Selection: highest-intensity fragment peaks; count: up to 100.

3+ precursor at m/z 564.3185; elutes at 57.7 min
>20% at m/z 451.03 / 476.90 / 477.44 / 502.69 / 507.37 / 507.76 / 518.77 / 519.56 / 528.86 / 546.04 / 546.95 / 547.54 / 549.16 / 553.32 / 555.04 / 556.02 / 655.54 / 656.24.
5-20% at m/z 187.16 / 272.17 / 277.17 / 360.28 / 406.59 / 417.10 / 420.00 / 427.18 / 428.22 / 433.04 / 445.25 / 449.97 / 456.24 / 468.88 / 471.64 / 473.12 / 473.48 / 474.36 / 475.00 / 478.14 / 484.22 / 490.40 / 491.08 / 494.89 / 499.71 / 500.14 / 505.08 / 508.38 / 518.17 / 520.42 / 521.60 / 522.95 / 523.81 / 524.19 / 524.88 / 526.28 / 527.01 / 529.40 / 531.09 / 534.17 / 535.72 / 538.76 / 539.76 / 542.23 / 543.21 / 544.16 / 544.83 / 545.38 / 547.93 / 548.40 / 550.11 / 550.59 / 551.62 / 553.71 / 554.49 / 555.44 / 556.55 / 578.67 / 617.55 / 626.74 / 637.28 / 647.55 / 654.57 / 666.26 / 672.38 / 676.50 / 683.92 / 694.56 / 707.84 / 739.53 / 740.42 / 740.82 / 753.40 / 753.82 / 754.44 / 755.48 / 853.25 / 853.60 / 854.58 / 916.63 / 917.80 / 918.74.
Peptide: VSPELEVVVGEPALPR (very likely, 90%)
Modifications: none | Formula: C76H127N19O24 | Calculated mass: 1689.9301 Da | Precursor error: +2.1 ppm | Explained intensity: 17% | Backbone bonds with an ion: 8 of 15 | Observed mass: 1689.934 Da | Order not fixed by the main ion series: V1-S2, P3-L5, G10-E11, A13-L14, P15-R16
Labelled peaks:
b6	655.54
y5	553.32
y10²⁺	518.77
b9²⁺	476.90
y14²⁺	753.40
y7	739.53
b2	187.16
b8	853.60
y8²⁺	420.00
y7 isotope	740.42
y2	272.17
b5	526.28
y4	456.24
b8 isotope	854.58

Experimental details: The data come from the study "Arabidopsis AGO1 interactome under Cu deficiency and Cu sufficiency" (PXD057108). The biological material was derived from Arabidopsis thaliana. Recorded for this sample: strain: Col-0; material: seedlings; time: 12 days growth; extract: Strep-Tactin affinity purification of TST-AGO1 complexes. Digestion was done with trypsin. Acquisition details: instrument Orbitrap Fusion, fragmentation CID. Expect fragment mass errors of up to 0.5 m/z.